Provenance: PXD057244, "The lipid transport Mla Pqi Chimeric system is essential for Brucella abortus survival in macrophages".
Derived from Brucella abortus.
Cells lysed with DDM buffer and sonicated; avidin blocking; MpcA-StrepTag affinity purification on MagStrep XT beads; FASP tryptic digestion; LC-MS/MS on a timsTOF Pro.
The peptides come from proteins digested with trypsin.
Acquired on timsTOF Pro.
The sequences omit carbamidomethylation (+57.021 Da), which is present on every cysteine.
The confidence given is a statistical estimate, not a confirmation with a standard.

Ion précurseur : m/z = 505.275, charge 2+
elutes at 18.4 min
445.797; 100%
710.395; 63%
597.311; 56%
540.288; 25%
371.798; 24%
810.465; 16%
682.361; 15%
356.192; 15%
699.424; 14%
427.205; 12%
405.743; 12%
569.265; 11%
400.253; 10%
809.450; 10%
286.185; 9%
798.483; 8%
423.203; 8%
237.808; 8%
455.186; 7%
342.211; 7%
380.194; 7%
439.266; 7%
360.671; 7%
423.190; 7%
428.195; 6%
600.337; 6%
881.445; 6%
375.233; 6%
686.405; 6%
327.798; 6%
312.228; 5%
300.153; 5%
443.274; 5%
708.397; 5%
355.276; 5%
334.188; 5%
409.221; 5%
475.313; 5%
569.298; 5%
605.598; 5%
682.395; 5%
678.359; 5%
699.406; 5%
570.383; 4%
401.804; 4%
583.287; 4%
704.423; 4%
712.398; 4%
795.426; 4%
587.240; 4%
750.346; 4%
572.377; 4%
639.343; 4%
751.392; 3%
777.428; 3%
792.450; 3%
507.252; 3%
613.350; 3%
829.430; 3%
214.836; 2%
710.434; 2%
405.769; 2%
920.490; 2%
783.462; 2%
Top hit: AEVLGLHDR (confidence 99%)
Mods: none | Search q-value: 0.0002 | Organism: Brucella abortus | Precursor neutral mass: 1008.535 Da | Order taken from the database: A1-V3, H7-R9
Peak assignments:
445.797; 100% "unassigned"
710.395; 63% "y6"
597.311; 56% "y5"
540.288; 25% "y4"
371.798; 24% "unassigned"
810.465; 16% "unassigned"
682.361; 15% "unassigned"
356.192; 15% "unassigned"
699.424; 14% "unassigned"
427.205; 12% "y3"
405.743; 12% "unassigned"
569.265; 11% "unassigned"
400.253; 10% "unassigned"
809.450; 10% "unassigned"
286.185; 9% "unassigned"
798.483; 8% "unassigned"
423.203; 8% "unassigned"
237.808; 8% "unassigned"
455.186; 7% "unassigned"
342.211; 7% "unassigned"
380.194; 7% "unassigned"
439.266; 7% "unassigned"
360.671; 7% "unassigned"
423.190; 7% "unassigned"
428.195; 6% "unassigned"
600.337; 6% "unassigned"
881.445; 6% "unassigned"
375.233; 6% "unassigned"
686.405; 6% "unassigned"
327.798; 6% "unassigned"
312.228; 5% "unassigned"
300.153; 5% "b3"
443.274; 5% "unassigned"
708.397; 5% "unassigned"
355.276; 5% "unassigned"
334.188; 5% "unassigned"
409.221; 5% "unassigned"
475.313; 5% "unassigned"
569.298; 5% "unassigned"
605.598; 5% "unassigned"
682.395; 5% "unassigned"
678.359; 5% "unassigned"
699.406; 5% "unassigned"
570.383; 4% "unassigned"
401.804; 4% "unassigned"
583.287; 4% "unassigned"
704.423; 4% "unassigned"
712.398; 4% "unassigned"
795.426; 4% "unassigned"
587.240; 4% "unassigned"
750.346; 4% "unassigned"
572.377; 4% "unassigned"
639.343; 4% "unassigned"
751.392; 3% "unassigned"
777.428; 3% "unassigned"
792.450; 3% "unassigned"
507.252; 3% "unassigned"
613.350; 3% "unassigned"
829.430; 3% "unassigned"
214.836; 2% "unassigned"
710.434; 2% "unassigned"
405.769; 2% "unassigned"
920.490; 2% "y8-H2O"
783.462; 2% "unassigned"